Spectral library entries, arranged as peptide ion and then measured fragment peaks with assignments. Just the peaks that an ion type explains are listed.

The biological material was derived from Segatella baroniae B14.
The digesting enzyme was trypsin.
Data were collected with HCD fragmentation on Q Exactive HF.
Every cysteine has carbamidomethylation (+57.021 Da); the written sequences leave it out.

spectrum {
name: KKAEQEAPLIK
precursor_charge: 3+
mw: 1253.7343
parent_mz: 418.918
m/z (Th);Height;label
101.0717;10;Imm-Q
102.0555;21;Imm-E
129.1025;79;b_2^2
130.0865;61;y_1-NH3
147.1129;100;y_1
235.6708;15;y_4^2
242.1864;11;y_2-H2O
260.1970;54;y_2
298.1394;5;int. EAP
324.2275;7;int. PLI
349.1812;7;b_6-NH3^2
373.2809;7;y_3
384.6967;5;b_7-NH3^2
433.2272;4;b_8-NH3^2
439.2675;5;b_4-H2O
441.7375;4;b_8^2
470.3339;52;y_4
541.3707;13;y_5
568.3088;4;b_5-NH3
670.4119;9;y_6
697.3550;5;b_6-NH3
785.4151;6;b_7
}
Estimated probability: 99%

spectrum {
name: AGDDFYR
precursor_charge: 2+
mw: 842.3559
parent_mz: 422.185
m/z (Th);Height;label
88.0399;16;Imm-D
101.0714;90;a_2
112.0873;6;Imm-R-NH3
120.0811;64;Imm-F
129.0661;100;b_2
136.0758;86;Imm-Y
145.0608;8;int. GD-CO
158.0927;8;y_1-NH3
173.0557;15;int. GD
175.1191;61;y_1
203.0665;6;int. DD-CO
231.0611;8;int. DD
235.1076;10;int. DF-CO
244.0928;21;b_3
263.1027;5;int. DF
288.0830;12;int. GDD
311.1399;3;int. FY
321.1558;24;y_2-NH3
338.1821;46;y_2
349.1501;12;y_5-H2O^2
359.1206;5;b_4
377.6621;3;y_6-H2O^2
378.1269;5;int. DDF
485.2509;88;y_3
600.2772;62;y_4
715.3052;40;y_5
754.3139;7;y_6-H2O
772.3264;60;y_6
}
Estimated probability: 99%

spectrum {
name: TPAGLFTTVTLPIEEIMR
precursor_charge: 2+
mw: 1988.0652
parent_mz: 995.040
m/z (Th);Height;label
141.1025;3;int. PA-CO
169.0974;7;int. PA
171.1127;12;a_2
175.1193;6;y_1
199.1079;14;b_2
226.1187;19;int. PAG
242.1497;3;a_3
252.1342;11;b_3-H2O
270.1447;12;b_3
299.1707;3;a_4
306.1591;2;y_2
309.1555;6;b_4-H2O
327.1662;34;b_4
339.2027;21;int. PAGL
412.2555;30;a_5
419.2418;9;y_3
422.2397;26;b_5-H2O
440.2503;32;b_5
469.2262;4;int. PIEE
486.2708;14;int. PAGLF
542.2984;6;y_9-H2O^2
548.2867;12;y_4
559.3245;12;a_6
569.3085;29;b_6-H2O
582.3153;4;int. PIEEI
587.3190;20;b_6
670.3557;16;b_7-H2O
677.3290;5;y_5
688.3680;7;b_7
771.4050;11;b_8-H2O
789.4145;4;b_8
887.4658;100;y_7
935.5091;2;y_17-H2O^2
944.5157;3;y_17^2
945.0190;3;y_17^2 isotope
971.5205;6;b_10-H2O
986.0383;5;p-H2O^2
986.5364;7;p-NH3^2
1000.5502;33;y_8
1084.5986;5;b_11-H2O
1101.5973;98;y_9
1200.6661;52;y_10
1283.7119;3;y_11-H2O
1284.6984;2;y_11-NH3
1301.7137;67;y_11
1384.7460;3;y_12-H2O
1402.7620;96;y_12
1531.8218;6;y_13-H2O
1549.8326;88;y_13
1662.9175;11;y_14
1719.9380;18;y_15
1790.9829;12;y_16
}
Estimated probability: 99%

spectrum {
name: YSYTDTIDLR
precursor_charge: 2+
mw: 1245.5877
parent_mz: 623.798
m/z (Th);Height;label
86.0968;6;Imm-L/I
136.0755;100;Imm-Y
158.0921;1;y_1-NH3
175.1188;9;y_1
201.1227;3;int. ID-CO
217.0817;2;int. TD
223.1074;28;a_2
229.1174;1;int. ID
233.0916;4;b_2-H2O
237.1229;5;int. YT-CO
247.1072;1;int. YT-H2O
251.1022;13;b_2
265.1180;4;int. YT
271.1756;2;y_2-NH3
288.2025;46;y_2
312.1542;1;int. DTI-H2O
318.1285;1;int. TDT
330.1664;1;int. DTI
334.1394;1;int. SYT-H2O
352.1490;1;int. SYT
362.1327;1;int. YTD-H2O
380.1436;1;int. YTD
386.2049;1;y_3-NH3
396.1550;4;b_3-H2O
403.2289;5;y_3
408.2162;1;y_7-H2O^2
489.7461;2;y_8-H2O^2
516.3134;3;y_4
533.2677;1;y_9-H2O^2
617.3610;18;y_5
732.3878;20;y_6
815.4251;2;y_7-H2O
833.4348;31;y_7
978.4891;2;y_8-H2O
996.4979;20;y_8
1065.5182;3;y_9-H2O
1083.5303;14;y_9
}
Estimated probability: 99%

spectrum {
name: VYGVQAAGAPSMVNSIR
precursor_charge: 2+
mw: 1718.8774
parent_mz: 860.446
m/z (Th);Height;label
129.1022;7;int. GV-CO
136.0754;13;Imm-Y
157.0962;3;int. GV
158.0920;3;y_1-NH3
175.1187;23;y_1
200.1026;5;int. QA
221.0915;3;int. YG
228.1343;6;int. VQ
235.1438;19;a_2
263.1383;17;b_2
271.1393;4;int. QAA
285.1547;9;int. GVQ
292.1642;3;a_3
299.1716;5;int. VQA
320.1598;40;b_3
356.1922;7;int. GVQA
370.2060;3;int. VQAA
375.2339;2;y_3
419.2297;5;b_4
448.2178;9;int. YGVQ
452.2379;3;y_8^2
489.2759;6;y_4
547.2911;3;b_5
588.3456;3;y_5
618.3246;5;b_6
642.3286;8;y_13-H2O^2
689.3650;3;b_7
719.3895;3;y_6
806.4158;2;y_7
817.4168;3;b_9
886.4476;5;y_8-NH3
903.4703;100;y_8
974.5061;19;y_9
1031.5283;85;y_10
1102.5657;62;y_11
1173.6012;54;y_12
1283.6528;4;y_13-H2O
1284.6411;9;y_13-NH3
1301.6611;40;y_13
1457.7527;7;y_15
}
Estimated probability: 99%

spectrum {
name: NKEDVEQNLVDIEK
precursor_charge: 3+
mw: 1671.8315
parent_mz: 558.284
m/z (Th);Height;label
129.1022;54;y_1-H2O
130.0863;21;y_1-NH3
147.1126;34;y_1
226.1182;12;b_2-NH3
243.1439;15;b_2
258.1443;41;y_2-H2O
276.1550;31;y_2
327.2028;13;int. NLV
328.1852;15;int. LVD
354.1809;9;b_3-H2O
358.1624;8;b_6^2
371.2294;7;y_3-H2O
372.1871;9;b_3
389.2383;27;y_3
442.2290;12;int. NLVD
487.2129;40;b_4
504.2657;79;y_4
568.2757;10;b_5-H2O
586.2819;45;b_5
603.3342;100;y_5
715.3245;22;b_6
813.4346;11;y_7-NH3
830.4614;36;y_7
843.3846;11;b_7
957.4276;18;b_8
}
Estimated probability: 99%